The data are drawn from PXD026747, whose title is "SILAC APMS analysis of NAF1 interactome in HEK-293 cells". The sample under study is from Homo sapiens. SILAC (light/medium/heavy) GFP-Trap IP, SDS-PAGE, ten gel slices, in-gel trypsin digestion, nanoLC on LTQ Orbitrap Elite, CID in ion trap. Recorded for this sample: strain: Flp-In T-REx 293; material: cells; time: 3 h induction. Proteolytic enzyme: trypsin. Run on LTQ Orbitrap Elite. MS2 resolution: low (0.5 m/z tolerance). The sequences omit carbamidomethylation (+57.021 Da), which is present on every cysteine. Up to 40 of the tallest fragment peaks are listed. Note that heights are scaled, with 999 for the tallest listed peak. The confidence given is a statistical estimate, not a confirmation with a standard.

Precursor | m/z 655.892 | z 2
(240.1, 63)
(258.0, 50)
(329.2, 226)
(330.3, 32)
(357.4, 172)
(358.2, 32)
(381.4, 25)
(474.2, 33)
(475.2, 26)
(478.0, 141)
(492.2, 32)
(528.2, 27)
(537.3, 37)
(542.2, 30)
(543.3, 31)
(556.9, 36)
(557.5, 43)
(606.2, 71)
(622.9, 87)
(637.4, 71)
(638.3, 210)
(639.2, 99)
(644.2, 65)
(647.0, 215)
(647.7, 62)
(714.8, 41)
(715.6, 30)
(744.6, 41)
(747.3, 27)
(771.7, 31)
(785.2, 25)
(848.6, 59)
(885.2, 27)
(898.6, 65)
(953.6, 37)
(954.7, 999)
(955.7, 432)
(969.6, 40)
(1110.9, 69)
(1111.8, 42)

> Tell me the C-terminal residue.
It is arginine (R).

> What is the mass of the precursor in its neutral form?
1309.769 Da, which is the difference m/z − 1.00728 multiplied by 2.

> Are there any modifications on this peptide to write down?
Yes, it carries a heavy SILAC label on R12.

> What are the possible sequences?
VTGVPLSYLLSR[Label:13C(6)]
Estimated probability: 99%

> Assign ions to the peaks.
[(381.4, "y3"), (744.6, "y6"), (954.7, "y8"), (478.0, "y8++"), (1110.9, "y10"), (357.4, "b4"), (329.2, "a4"), (647.0, "precursor-H2O++"), (955.7, "y8 isotope"), (1111.8, "y10 isotope")]

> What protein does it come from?
DNA polymerase delta catalytic subunit (POLD1, P28340), residues 538 to 549.

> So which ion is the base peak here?
Identity of m/z 954.7: y8 - the last 8 residues (PLSYLLSR), charge 1+.

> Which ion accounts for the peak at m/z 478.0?
The m/z 478.0 peak is y8++, meaning the last 8 residues (PLSYLLSR), charge 2+.

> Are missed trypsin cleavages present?
None.